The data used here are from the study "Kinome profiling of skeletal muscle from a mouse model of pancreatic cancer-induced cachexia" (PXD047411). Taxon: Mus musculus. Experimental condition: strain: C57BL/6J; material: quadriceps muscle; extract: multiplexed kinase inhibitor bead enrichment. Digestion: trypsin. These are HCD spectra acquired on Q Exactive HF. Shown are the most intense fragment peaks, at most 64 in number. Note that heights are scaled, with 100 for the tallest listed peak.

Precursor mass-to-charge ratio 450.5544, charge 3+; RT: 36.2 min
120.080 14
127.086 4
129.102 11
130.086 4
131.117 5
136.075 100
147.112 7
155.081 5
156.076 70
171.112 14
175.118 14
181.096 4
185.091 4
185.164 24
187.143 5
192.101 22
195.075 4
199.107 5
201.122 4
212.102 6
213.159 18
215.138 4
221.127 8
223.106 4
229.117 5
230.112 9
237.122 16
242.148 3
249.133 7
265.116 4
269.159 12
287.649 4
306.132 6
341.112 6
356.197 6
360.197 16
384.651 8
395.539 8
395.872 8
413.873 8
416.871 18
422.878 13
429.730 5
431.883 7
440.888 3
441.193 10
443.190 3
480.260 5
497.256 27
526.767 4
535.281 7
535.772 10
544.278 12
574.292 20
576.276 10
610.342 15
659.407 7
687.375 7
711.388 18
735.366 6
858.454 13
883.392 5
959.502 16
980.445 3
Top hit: no reliable match
Neutral mass: 1348.641 Da